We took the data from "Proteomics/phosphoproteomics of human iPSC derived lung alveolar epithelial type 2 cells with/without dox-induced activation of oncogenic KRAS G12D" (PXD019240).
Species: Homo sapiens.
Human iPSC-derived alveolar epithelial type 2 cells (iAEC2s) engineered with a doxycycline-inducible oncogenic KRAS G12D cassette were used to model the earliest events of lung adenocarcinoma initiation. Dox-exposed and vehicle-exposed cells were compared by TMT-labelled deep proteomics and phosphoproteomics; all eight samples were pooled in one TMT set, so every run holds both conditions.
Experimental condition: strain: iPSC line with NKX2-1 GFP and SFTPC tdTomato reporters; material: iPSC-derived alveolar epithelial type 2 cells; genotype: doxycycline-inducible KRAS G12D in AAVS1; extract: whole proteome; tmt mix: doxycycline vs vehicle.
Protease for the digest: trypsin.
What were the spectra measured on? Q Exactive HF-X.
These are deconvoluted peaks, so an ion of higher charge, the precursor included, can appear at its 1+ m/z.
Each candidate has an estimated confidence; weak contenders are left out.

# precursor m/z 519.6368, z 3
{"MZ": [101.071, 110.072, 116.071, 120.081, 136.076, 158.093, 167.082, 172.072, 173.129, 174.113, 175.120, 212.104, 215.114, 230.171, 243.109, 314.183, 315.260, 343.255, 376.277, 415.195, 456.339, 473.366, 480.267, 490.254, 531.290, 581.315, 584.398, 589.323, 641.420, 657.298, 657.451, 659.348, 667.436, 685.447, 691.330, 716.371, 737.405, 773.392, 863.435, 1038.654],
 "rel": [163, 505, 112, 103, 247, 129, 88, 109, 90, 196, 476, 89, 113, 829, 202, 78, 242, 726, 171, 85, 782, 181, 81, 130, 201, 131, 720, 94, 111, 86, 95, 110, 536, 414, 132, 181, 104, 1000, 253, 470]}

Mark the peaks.
y8 at 773.392, intact tag at 230.171, b2 at 456.339, b1 at 343.255, b3 at 584.398, b4-H2O at 667.436, y1 at 175.120, b4 at 685.447, a1 at 315.260, int(GGGA) at 243.109, y4 at 531.290, y7 at 716.371, immonium Q at 101.071, y1-NH3 at 158.093, y6 at 659.348, int(GGG) at 172.072, a4 at 657.451, y3-NH3 at 415.195

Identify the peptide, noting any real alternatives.
(tmt)-IIQTVGGGAVQER
Confidence in the match: 0.99
Competing matches: none in contention

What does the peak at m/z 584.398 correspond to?
The signal at m/z 584.398 corresponds to b3, namely the first 3 residues (IIQ), charge 1+.

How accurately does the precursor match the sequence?
Theory gives m/z 519.6368; the error is then 0.0 ppm.

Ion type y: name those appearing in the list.
y1, y4, y6, y7 and y8.